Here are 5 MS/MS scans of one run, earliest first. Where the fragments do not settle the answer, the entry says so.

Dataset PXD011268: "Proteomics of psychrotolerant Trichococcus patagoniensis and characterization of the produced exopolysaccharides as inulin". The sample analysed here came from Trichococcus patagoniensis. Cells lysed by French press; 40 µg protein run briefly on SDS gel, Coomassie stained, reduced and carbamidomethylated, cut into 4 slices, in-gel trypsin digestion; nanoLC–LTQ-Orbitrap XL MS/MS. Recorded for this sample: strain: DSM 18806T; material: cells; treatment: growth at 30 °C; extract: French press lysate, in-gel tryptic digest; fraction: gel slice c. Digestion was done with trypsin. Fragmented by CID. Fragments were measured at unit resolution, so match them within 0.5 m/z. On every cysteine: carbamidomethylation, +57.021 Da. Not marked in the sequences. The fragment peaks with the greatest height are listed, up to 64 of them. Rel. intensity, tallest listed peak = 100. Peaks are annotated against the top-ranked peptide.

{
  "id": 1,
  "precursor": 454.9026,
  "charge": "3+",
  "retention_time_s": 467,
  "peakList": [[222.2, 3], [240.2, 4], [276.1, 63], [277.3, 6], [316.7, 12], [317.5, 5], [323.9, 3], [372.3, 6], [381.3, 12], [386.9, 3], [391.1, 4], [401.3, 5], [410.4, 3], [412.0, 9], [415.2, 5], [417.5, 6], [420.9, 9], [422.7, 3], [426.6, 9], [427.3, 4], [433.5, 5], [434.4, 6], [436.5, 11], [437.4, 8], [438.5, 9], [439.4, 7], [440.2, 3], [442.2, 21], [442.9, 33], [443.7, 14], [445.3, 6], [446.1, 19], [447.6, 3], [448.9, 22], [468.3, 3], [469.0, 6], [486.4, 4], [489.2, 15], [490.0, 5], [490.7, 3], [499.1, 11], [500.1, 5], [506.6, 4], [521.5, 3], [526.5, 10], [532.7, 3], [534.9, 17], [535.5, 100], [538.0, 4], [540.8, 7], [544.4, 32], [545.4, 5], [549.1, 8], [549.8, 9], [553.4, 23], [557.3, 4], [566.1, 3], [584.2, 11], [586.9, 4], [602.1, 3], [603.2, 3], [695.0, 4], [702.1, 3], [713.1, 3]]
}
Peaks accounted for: no assignments
First choice: unknown
Measured neutral mass: 1361.686 Da

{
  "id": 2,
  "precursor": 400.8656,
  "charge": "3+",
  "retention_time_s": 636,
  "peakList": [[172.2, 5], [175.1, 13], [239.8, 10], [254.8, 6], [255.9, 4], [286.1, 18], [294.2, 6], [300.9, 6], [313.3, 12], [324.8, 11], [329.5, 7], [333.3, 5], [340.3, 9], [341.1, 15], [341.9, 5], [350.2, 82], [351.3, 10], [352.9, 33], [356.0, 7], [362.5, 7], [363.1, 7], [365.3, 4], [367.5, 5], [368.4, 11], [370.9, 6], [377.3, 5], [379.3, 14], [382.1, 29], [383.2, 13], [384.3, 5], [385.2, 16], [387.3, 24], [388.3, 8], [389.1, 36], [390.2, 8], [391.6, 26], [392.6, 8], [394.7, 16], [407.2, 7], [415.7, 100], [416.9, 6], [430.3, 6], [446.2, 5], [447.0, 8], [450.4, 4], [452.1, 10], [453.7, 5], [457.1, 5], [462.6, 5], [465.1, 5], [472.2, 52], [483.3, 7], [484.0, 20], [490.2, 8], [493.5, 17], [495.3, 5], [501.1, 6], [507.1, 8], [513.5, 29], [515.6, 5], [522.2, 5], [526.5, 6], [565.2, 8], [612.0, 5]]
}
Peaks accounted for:
m/z 175.1: y1
m/z 286.1: y5²⁺
m/z 350.2: y6²⁺
m/z 363.1: y3
m/z 415.7: y7²⁺
m/z 472.2: y8²⁺
First choice: EQIMQAHTSR
Probability correct: 0.80
Measured neutral mass: 1199.575 Da

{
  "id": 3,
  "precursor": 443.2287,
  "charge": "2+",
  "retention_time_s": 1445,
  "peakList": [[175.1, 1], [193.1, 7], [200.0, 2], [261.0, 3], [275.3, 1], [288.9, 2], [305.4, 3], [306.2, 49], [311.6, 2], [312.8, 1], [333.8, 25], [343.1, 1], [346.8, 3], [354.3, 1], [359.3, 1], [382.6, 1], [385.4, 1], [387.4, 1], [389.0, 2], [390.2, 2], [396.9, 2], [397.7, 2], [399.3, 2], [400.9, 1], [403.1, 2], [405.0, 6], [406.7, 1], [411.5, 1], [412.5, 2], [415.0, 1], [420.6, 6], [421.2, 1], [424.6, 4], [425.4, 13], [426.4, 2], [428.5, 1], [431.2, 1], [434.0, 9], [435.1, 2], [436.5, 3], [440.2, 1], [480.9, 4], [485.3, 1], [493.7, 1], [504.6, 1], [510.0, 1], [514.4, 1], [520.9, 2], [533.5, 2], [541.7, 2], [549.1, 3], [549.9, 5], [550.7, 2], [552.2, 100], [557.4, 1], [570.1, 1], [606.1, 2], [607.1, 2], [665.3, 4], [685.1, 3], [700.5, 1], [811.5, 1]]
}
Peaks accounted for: no assignments
First choice: no peptide assigned
Measured neutral mass: 884.443 Da

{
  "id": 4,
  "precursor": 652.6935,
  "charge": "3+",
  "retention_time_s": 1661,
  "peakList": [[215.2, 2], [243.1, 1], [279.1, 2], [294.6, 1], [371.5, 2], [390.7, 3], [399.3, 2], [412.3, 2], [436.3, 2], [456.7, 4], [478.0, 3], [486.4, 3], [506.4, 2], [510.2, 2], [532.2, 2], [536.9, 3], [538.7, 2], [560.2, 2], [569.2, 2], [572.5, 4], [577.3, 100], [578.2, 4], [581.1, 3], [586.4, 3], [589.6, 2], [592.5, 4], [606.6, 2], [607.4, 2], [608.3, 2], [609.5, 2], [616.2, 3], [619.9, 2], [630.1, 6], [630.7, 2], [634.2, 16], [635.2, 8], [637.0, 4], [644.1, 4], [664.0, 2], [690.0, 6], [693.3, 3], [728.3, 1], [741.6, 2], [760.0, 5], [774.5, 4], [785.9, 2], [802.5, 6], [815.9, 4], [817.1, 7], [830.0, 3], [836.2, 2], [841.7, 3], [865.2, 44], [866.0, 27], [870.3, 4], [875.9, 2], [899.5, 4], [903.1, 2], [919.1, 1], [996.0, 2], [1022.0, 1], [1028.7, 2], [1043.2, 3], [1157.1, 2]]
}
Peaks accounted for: no assignments
First choice: none found
Measured neutral mass: 1955.059 Da

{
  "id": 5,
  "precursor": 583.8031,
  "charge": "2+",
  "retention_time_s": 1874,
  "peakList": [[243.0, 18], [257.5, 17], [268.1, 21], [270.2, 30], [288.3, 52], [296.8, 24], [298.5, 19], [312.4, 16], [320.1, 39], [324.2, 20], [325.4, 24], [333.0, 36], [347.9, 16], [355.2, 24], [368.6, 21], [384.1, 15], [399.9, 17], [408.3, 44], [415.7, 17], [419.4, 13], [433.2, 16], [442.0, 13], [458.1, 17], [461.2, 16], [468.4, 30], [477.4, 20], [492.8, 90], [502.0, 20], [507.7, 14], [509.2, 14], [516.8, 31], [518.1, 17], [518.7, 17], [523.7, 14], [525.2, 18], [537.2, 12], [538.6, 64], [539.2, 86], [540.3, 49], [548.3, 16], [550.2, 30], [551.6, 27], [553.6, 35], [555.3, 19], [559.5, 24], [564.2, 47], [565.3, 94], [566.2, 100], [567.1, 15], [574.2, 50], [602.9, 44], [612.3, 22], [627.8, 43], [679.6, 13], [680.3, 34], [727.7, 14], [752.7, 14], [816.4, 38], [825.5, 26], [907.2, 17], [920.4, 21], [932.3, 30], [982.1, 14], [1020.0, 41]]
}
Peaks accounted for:
m/z 243.0: y2-NH3
m/z 564.2: b5
m/z 602.9: y5
m/z 907.2: b8
m/z 932.3: y8
First choice: YASELIDDIK
Probability correct: 0.45
Measured neutral mass: 1165.592 Da